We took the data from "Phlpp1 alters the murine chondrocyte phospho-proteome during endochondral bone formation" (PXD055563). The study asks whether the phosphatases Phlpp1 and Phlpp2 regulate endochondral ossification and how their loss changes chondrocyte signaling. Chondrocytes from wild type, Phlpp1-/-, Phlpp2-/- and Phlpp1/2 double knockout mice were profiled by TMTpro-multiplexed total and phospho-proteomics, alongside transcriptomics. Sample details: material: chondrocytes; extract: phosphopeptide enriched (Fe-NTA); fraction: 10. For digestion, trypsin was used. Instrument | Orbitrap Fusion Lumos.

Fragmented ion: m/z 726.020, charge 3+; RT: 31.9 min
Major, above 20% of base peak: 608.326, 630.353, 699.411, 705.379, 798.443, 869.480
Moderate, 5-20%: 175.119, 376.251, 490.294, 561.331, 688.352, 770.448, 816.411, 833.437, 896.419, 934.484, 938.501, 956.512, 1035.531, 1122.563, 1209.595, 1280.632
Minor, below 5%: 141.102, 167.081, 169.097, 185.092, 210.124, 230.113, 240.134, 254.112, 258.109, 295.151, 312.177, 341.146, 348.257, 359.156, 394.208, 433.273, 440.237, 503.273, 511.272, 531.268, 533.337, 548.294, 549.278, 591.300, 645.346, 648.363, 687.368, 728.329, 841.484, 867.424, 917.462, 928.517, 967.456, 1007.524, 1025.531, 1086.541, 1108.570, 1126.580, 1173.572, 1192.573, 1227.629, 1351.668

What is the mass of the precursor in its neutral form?
That works out to 2175.038 Da: (m/z − 1.00728) × 3.

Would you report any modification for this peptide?
Yes - a TMTpro tag on the N-terminus and phosphorylation on S5.

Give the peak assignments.
175.119	y1 +R
312.177	y2 +H
440.237	y3 +Q
511.272	y4 +A
608.326	y5 +P
705.379	y6 +P
833.437	y7 +Q
934.484	y8 +T
1035.531	y9 +T
1122.563	y10 +S
1209.595	y11 +S
1280.632	y12 +A
1351.668	y13 +A
376.251	b1 +[TMTpro]-A
433.273	b2 +G
490.294	b3 +G
561.331	b4 +A
728.329	b5 +S[Phospho]
896.419	b7 +PA
967.456	b8 +A
295.151	y2-NH3
591.300	y5-NH3
688.352	y6-NH3
816.411	y7-NH3
917.462	y8-NH3
1192.573	y11-NH3
630.353	b5-H3PO4
798.443	b7-H3PO4
869.480	b8-H3PO4
956.512	b9-H3PO4
348.257	a1
533.337	a4
141.102	internal PA-CO
169.097	internal PA
230.113	internal TQ
240.134	internal PAA
394.208	internal QPPA
531.268	internal PPAQH

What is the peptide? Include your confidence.
[TMTpro]-AGGAS[Phospho]PAASSTTQPPAQHR, probability 99%

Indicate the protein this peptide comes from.
Interferon regulatory factor 2-binding protein 1 (Irf2bp1, Q8R3Y8), residues 449 to 467.

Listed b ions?
b1, b2, b3, b4, b5, b7 and b8.